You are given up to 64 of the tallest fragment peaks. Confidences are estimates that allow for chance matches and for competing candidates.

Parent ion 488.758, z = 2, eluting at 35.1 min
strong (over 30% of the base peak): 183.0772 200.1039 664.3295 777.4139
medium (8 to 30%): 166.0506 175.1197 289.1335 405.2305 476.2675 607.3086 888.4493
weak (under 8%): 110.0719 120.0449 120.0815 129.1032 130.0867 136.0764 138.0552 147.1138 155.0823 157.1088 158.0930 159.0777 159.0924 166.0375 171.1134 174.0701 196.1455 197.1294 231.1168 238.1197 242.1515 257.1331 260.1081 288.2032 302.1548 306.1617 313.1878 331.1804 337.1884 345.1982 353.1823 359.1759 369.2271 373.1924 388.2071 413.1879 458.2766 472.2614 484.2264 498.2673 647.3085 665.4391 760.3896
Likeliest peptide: AQLGMAVMR - very strong
Modified residues: none; Explained intensity: 83%
Assigned peaks: y(1)-H2O+ 157.1088, y(1)-NH3+ 158.0930, internal LG 171.1134, y(1)+ 175.1197, b(2)-NH3+ 183.0772, b(2)+ 200.1039, internal VM 231.1168, internal QL 242.1515, internal GMA 260.1081, y(2)-NH3+ 289.1335, internal LGM 302.1548, y(2)+ 306.1617, b(3)+ 313.1878, b(4)-NH3+ 353.1823, internal GMAV 359.1759, internal LGMA 373.1924, y(3)-NH3+ 388.2071, y(3)+ 405.2305, y(4)+ 476.2675, b(5)-NH3+ 484.2264, y(5)+ 607.3086, y(6)-NH3+ 647.3085, y(6)+ 664.3295, y(7)-NH3+ 760.3896, y(7)+ 777.4139, y(8)-NH3+ 888.4493

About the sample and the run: organism=Homo sapiens. Fragmented using HCD.